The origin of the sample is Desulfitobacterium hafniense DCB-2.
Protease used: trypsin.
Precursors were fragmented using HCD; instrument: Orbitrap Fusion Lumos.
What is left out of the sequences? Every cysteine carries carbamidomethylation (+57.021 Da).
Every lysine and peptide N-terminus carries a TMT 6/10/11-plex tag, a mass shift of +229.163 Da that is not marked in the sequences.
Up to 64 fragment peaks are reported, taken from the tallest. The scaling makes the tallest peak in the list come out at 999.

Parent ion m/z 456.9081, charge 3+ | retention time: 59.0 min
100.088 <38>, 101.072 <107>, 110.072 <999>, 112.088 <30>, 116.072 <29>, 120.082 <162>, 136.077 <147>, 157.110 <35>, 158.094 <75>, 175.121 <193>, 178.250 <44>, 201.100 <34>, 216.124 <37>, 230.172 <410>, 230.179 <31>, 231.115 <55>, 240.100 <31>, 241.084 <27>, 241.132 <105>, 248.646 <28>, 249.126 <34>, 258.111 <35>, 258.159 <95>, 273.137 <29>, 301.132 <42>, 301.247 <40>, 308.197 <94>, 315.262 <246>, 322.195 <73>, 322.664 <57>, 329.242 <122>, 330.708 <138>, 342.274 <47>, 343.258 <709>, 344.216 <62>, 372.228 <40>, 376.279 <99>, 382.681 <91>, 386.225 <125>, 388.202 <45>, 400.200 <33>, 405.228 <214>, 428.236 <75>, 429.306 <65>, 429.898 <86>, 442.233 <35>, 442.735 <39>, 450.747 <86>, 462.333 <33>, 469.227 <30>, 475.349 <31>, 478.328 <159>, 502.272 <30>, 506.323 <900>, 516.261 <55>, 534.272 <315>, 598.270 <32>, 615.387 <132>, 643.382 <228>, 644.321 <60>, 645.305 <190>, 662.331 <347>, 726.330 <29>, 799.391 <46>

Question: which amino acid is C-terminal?
The residue is arginine (R).

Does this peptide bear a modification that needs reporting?
Yes. To be listed: oxidation on M7.

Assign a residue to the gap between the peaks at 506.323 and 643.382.
The residue mass of histidine (H) is 137.059, which matches the gap of 137.059.

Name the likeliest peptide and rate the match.
IYHQEFM(+15.99)R (confident, 98%)

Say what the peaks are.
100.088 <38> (?), 101.072 <107> (immonium Q), 110.072 <999> (immonium H), 112.088 <30> (immonium R-NH3), 116.072 <29> (?), 120.082 <162> (immonium F), 136.077 <147> (immonium Y), 157.110 <35> (y(1)-H2O), 158.094 <75> (y(1)-NH3), 175.121 <193> (y(1)), 178.250 <44> (?), 201.100 <34> (?), 216.124 <37> (?), 230.172 <410> (whole tag), 230.179 <31> (?), 231.115 <55> (?), 240.100 <31> (int. QE-H2O), 241.084 <27> (?), 241.132 <105> (?), 248.646 <28> (?), 249.126 <34> (?), 258.111 <35> (int. QE), 258.159 <95> (y(2)-CH4SO), 273.137 <29> (int. YH-CO), 301.132 <42> (int. YH), 301.247 <40> (?), 308.197 <94> (?), 315.262 <246> (a(1)), 322.195 <73> (b(3) 2+), 322.664 <57> (?), 329.242 <122> (?), 330.708 <138> (?), 342.274 <47> (?), 343.258 <709> (b(1)), 344.216 <62> (?), 372.228 <40> (?), 376.279 <99> (?), 382.681 <91> (?), 386.225 <125> (b(4) 2+), 388.202 <45> (?), 400.200 <33> (?), 405.228 <214> (y(3)-CH4SO), 428.236 <75> (?), 429.306 <65> (?), 429.898 <86> (?), 442.233 <35> (b(5)-NH3 2+), 442.735 <39> (b(5)-NH3 2+ isotope), 450.747 <86> (b(5) 2+), 462.333 <33> (?), 469.227 <30> (y(3)), 475.349 <31> (?), 478.328 <159> (a(2)), 502.272 <30> (?), 506.323 <900> (b(2)), 516.261 <55> (?), 534.272 <315> (y(4)-CH4SO), 598.270 <32> (y(4)), 615.387 <132> (a(3)), 643.382 <228> (b(3)), 644.321 <60> (?), 645.305 <190> (?), 662.331 <347> (y(5)-CH4SO), 726.330 <29> (y(5)), 799.391 <46> (y(6)-CH4SO)

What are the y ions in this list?
y1, y3, y4 and y5.

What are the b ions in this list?
b1, b2, b3, b4 and b5.